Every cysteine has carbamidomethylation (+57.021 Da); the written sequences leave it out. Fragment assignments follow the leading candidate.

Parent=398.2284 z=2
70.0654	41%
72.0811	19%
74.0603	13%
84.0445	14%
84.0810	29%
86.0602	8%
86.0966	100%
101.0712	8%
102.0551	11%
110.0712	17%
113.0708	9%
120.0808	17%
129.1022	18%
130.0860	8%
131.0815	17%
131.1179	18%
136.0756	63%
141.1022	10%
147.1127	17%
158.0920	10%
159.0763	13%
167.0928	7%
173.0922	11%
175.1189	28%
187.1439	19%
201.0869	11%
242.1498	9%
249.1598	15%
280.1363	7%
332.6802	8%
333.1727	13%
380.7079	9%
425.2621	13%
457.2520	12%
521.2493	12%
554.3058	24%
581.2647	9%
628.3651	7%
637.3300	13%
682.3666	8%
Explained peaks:
175.12	y1 +R
425.26	y3 +LH
201.09	b2 +AE
158.09	y1-NH3
173.09	a2
72.08	V immonium
84.04	E-H2O immonium
86.10	L/I immonium
102.06	E immonium
110.07	H immonium
Match: AEAVLHR, 75%

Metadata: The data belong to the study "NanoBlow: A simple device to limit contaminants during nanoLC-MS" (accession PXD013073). Sample species: Mus musculus. The digesting enzyme was trypsin. Acquired on Q Exactive with HCD.